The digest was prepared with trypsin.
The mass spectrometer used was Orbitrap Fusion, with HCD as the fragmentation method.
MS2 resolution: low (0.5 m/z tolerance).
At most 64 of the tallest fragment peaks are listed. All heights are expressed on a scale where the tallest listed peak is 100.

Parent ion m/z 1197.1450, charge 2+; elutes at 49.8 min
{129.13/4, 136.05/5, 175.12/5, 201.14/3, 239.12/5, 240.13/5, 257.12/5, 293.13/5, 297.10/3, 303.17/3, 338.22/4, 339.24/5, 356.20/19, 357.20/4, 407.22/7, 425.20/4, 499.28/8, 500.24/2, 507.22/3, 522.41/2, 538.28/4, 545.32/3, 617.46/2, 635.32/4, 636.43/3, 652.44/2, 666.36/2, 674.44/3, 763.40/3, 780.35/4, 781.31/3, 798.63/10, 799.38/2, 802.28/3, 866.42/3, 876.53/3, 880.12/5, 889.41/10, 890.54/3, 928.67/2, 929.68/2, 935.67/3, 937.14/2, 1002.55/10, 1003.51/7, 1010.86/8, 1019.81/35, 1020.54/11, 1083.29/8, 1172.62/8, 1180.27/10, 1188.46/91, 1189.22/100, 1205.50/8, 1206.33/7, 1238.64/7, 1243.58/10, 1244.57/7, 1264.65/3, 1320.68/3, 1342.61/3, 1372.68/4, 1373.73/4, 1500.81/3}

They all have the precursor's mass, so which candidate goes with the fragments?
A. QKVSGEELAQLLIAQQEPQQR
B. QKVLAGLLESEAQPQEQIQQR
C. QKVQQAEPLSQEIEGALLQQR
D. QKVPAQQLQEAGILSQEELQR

QKVPAQQLQEAGILSQEELQR, labeled D.

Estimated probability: 99%
Assignments:
175.12  y1
239.12  b2-H2O
257.12  b2
303.17  y2
338.22  b3-H2O
339.24  b3-NH3
356.20  b3
357.20  b3 iso1
425.20  a4
507.22  b5-NH3
545.32  y4
635.32  b6-NH3
652.44  b6
674.44  y5
763.40  b7-NH3
780.35  b7
798.63  y14-H2O 2+
802.28  y6
876.53  b8-NH3
889.41  y7
890.54  y7 iso1
935.67  y16 2+
1002.55  y8
1019.81  y18 2+
1172.62  y10
1188.46  parent-H2O 2+
1243.58  y11
1244.57  y11 iso1
1372.68  y12
1500.81  y13